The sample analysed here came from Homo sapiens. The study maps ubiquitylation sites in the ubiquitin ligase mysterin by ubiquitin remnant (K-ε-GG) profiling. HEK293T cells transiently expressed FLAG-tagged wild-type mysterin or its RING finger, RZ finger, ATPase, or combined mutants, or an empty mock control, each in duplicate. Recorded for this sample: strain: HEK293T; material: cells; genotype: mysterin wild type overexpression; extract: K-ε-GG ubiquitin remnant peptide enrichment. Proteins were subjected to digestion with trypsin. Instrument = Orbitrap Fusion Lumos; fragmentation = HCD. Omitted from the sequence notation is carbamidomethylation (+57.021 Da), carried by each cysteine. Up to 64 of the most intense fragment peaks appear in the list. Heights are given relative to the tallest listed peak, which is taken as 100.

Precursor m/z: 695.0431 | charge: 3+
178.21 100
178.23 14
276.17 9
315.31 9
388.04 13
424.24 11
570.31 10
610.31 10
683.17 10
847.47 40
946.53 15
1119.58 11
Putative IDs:
1. LNLEHIATSSAVSK[GG]ELTR [low, 60%]
Neutral mass: 2082.107 Da
Fragment assignments: 276.17 -> y(2) | 424.24 -> y(6)^2+ | 610.31 -> b(12)-NH3^2+ | 847.47 -> y(6) | 946.53 -> y(7) | 1119.58 -> b(11)-H2O